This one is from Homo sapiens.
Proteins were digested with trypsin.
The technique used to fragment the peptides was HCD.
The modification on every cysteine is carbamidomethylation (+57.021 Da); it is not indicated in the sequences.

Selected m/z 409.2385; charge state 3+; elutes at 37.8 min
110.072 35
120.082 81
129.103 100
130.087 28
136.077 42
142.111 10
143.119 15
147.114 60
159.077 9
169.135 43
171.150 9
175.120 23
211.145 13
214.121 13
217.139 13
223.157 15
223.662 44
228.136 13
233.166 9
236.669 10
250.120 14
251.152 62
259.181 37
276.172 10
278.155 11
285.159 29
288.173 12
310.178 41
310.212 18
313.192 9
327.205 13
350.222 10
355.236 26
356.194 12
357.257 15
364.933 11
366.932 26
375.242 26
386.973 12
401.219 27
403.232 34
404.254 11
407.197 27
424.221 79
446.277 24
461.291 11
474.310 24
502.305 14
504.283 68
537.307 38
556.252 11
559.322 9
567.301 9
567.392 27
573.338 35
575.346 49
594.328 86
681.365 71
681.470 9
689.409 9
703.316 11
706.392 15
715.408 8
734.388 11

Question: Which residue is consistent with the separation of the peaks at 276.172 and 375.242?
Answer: Observed difference: 99.070. Matching residue: valine (V). Residue mass: 99.068.

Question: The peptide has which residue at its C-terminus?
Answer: Lysine (K).

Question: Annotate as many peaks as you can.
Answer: 147.114 is y1 +K; 310.178 is y2 +Y; 424.221 is y3 +N; 537.307 is y4 +L; 594.328 is y5 +G; 681.365 is y6 +S; 276.172 is b2 +FK; 375.242 is b3 +V; 474.310 is b4 +V; 689.409 is b7 +ASG; 129.103 is y1-H2O; 130.087 is y1-NH3; 407.197 is y3-NH3; 734.388 is y7-H2O; 403.232 is precursor-H2O^3; 285.159 is internal GLN; 120.082 is F immonium; 136.077 is Y immonium

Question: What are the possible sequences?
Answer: FKVVASGLNYK (99%)

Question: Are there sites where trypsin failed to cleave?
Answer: The peptide has 1, after K2.

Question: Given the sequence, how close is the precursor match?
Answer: +5.7 ppm, based on a calculated m/z of 409.2362.